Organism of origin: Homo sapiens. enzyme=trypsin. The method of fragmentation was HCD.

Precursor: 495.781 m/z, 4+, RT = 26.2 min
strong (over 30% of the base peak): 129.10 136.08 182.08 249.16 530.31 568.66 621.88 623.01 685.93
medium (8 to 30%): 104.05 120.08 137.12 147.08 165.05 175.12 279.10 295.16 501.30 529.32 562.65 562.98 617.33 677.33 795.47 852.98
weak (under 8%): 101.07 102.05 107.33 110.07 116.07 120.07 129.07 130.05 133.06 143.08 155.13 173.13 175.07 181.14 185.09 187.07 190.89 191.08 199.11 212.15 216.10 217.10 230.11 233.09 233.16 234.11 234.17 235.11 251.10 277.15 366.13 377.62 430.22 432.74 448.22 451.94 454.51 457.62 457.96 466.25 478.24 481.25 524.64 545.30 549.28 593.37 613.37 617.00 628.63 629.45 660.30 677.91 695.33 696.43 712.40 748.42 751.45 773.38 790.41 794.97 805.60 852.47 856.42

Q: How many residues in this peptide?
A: Residues: 17.

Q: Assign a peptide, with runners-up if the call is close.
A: {"LYDSMKGKGTRDKVLIR": "99%"}

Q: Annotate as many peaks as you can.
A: imm. Y 136.08, y_15³⁺ 568.66, y_11²⁺ 621.88, y_16³⁺ 623.01, a_2 249.16, y_14³⁺ 530.31, y_12²⁺ 685.93, y_1 175.12, y_14²⁺ isotope 795.47, int YD 279.10, imm. M 104.05, y_13³⁺ 501.30, y_9²⁺ 529.32, y_13²⁺ 751.45, y_14²⁺ 794.97, y_11-NH3²⁺ 613.37, int YDS 366.13, y_10²⁺ 593.37, y_12³⁺ 457.62, int YD-CO 251.10, b_2 277.15, b_14²⁺ 790.41, y_15²⁺ 852.47

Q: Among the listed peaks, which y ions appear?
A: y1, y9, y10, y11, y12, y13, y14, y15 and y16.

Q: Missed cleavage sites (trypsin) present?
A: 4 in total, after K6, K8, R11 and K13.

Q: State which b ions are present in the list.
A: b2 and b14.

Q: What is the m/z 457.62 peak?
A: It is y_12³⁺ at m/z 457.62: the last 12 residues (KGKGTRDKVLIR), charge 3+.